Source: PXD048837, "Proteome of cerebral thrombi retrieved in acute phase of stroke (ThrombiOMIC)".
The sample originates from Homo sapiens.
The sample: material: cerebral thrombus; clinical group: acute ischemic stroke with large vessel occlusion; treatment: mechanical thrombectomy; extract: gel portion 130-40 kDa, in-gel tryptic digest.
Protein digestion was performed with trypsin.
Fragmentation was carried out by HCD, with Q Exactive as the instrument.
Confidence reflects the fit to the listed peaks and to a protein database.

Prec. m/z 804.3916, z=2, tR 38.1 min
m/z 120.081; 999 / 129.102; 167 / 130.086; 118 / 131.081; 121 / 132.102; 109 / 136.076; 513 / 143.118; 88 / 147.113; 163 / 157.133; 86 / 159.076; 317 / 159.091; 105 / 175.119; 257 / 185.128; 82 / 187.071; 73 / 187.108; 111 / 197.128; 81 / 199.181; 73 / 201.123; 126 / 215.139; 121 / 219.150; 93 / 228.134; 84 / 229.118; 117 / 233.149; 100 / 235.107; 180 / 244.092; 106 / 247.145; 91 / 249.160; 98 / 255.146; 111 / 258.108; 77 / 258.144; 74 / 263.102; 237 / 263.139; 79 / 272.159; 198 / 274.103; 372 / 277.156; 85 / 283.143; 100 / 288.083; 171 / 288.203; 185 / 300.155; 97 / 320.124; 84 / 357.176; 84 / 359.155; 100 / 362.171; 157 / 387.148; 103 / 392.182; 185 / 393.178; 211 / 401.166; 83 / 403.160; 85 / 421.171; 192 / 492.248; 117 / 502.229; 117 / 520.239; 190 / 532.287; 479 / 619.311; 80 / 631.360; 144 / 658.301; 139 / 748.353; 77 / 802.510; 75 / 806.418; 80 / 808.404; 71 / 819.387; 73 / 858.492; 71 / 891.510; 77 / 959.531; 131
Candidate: SADFVVEAIGDDVGTL
Confidence in the match: confident, 99%
Mods: none
Chemical formula: C70H110N16O27
Theoretical neutral mass: 1606.7726 Da
Mass error: -2.5 ppm
Share of listed intensity explained: 46%
Bond coverage: 9 of 15
Taxon: Homo sapiens
Neutral mass: 1606.769 Da
Stretches of unproven order: S1-A2, I9-G14
Fragment matches:
m/z 120.081; 999 <imm(F)> / 129.102; 167 <?> / 130.086; 118 <?> / 131.081; 121 <a2+> / 132.102; 109 <y1+> / 136.076; 513 <?> / 143.118; 88 <?> / 147.113; 163 <?> / 157.133; 86 <?> / 159.076; 317 <b2+> / 159.091; 105 <?> / 175.119; 257 <?> / 185.128; 82 <?> / 187.071; 73 <?> / 187.108; 111 <?> / 197.128; 81 <?> / 199.181; 73 <?> / 201.123; 126 <?> / 215.139; 121 <y2-H2O+> / 219.150; 93 <?> / 228.134; 84 <?> / 229.118; 117 <?> / 233.149; 100 <y2+> / 235.107; 180 <?> / 244.092; 106 <?> / 247.145; 91 <?> / 249.160; 98 <?> / 255.146; 111 <?> / 258.108; 77 <?> / 258.144; 74 <internal VGT> / 263.102; 237 <?> / 263.139; 79 <?> / 272.159; 198 <y3-H2O+> / 274.103; 372 <b3+> / 277.156; 85 <?> / 283.143; 100 <?> / 288.083; 171 <internal GDD> / 288.203; 185 <?> / 300.155; 97 <internal VEA> / 320.124; 84 <?> / 357.176; 84 <internal AIGD> / 359.155; 100 <?> / 362.171; 157 <internal DFV> / 387.148; 103 <internal GDDV> / 392.182; 185 <?> / 393.178; 211 <a4+> / 401.166; 83 <internal IGDD> / 403.160; 85 <b4-H2O+> / 421.171; 192 <b4+> / 492.248; 117 <a5+> / 502.229; 117 <b5-H2O+> / 520.239; 190 <b5+> / 532.287; 479 <?> / 619.311; 80 <b6+> / 631.360; 144 <?> / 658.301; 139 <y7-H2O+> / 748.353; 77 <b7+> / 802.510; 75 <?> / 806.418; 80 <?> / 808.404; 71 <?> / 819.387; 73 <b8+> / 858.492; 71 <?> / 891.510; 77 <?> / 959.531; 131 <?>